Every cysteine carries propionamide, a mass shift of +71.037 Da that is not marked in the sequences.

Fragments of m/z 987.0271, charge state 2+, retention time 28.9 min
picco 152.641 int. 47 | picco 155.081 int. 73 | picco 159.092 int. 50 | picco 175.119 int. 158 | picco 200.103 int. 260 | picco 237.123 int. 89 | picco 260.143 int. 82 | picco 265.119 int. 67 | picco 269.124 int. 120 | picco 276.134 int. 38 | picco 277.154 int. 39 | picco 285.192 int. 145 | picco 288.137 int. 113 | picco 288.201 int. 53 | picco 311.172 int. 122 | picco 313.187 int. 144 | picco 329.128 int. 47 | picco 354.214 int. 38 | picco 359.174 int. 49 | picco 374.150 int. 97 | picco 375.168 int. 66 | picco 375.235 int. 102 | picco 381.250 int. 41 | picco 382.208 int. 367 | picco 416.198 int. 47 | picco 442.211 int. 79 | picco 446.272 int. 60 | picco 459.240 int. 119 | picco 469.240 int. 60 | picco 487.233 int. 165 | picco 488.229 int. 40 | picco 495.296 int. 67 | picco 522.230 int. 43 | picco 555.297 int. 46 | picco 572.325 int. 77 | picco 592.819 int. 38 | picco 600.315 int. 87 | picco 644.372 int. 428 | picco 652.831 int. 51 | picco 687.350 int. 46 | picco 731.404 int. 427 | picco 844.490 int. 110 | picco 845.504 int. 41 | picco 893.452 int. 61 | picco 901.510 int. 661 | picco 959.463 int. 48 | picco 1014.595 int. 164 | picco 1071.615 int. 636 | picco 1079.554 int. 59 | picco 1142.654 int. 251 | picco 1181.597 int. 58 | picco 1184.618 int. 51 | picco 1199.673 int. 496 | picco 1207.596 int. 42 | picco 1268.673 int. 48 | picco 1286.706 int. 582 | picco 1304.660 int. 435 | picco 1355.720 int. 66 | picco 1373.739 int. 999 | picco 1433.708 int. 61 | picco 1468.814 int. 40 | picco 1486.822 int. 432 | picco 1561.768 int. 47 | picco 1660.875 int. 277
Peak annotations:
- 175.119: y1
- 200.103: b3
- 260.143: internal LC-CO
- 285.192: a4
- 288.137: internal LC
- 288.201: y2
- 313.187: b4
- 359.174: internal ALC
- 375.168: internal CLS
- 375.235: y3
- 416.198: internal GALC
- 446.272: y4
- 459.240: a5
- 487.233: b5
- 572.325: a6
- 600.315: b6
- 644.372: y6
- 687.350: b7
- 731.404: y7
- 844.490: y8
- 901.510: y9
- 959.463: b11
- 1014.595: y10
- 1071.615: y11
- 1142.654: y12
- 1199.673: y13
- 1286.706: y14
- 1355.720: y15-H2O
- 1373.739: y15
- 1468.814: y16-H2O
- 1486.822: y16
- 1660.875: y17
Candidates, best first:
#1 AGALCLSSGAGLGLSPTASLR (99%)
Mods: only the fixed ones | Molecular formula: C83H145N25O28S | Mass error: -0.8 ppm | Matched intensity: 74% | Bonds covered: 17 of 20 | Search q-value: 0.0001
Likely co-fragmented peptide: TYFGAEPQSVNFLEASGR/2 at m/z 986.98, with b2 265.119, y8 893.452, y10 1079.554, y12 1304.660, y13 1433.708, y15 1561.768

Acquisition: Protease used: trypsin. Setup: Orbitrap Exploris 240, HCD.